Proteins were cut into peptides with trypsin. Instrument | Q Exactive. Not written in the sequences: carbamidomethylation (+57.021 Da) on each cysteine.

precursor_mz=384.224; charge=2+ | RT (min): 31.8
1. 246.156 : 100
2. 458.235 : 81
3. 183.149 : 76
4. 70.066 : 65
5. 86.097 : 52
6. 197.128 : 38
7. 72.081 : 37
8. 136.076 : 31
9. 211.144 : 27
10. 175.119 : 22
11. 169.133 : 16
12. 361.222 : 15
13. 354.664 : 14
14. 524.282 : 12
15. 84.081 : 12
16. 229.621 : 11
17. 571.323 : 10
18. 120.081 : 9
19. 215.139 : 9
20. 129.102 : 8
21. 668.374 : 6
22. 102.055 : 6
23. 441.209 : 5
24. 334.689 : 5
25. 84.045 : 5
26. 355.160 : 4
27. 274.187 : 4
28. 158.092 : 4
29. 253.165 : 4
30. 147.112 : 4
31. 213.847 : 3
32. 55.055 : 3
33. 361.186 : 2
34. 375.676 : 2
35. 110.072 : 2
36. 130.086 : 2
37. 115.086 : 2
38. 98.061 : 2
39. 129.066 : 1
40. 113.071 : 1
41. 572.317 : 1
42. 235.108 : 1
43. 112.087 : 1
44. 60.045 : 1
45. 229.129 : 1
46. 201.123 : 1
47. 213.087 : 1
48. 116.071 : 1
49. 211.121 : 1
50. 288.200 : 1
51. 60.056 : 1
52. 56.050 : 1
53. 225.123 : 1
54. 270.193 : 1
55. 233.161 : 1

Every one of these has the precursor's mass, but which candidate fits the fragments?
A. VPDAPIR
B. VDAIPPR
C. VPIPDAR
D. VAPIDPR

Option C, VPIPDAR. The matched b and y ions number 6 for A, 3 for B, 9 for C and 3 for D.

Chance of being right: 99%
Explained peaks: y1 = 175.119, y2 = 246.156, y3 = 361.186, y4 = 458.235, y4^2 = 229.621, y5 = 571.323, y6 = 668.374, y6^2 = 334.689, b2 = 197.128, y1-NH3 = 158.092, y2-NH3 = 229.129, y4-NH3 = 441.209, a2 = 169.133, PI-CO internal = 183.149, PI internal = 211.144, PD internal = 213.087, imm P = 70.066, imm V = 72.081, imm L/I = 86.097, imm R-NH3 = 112.087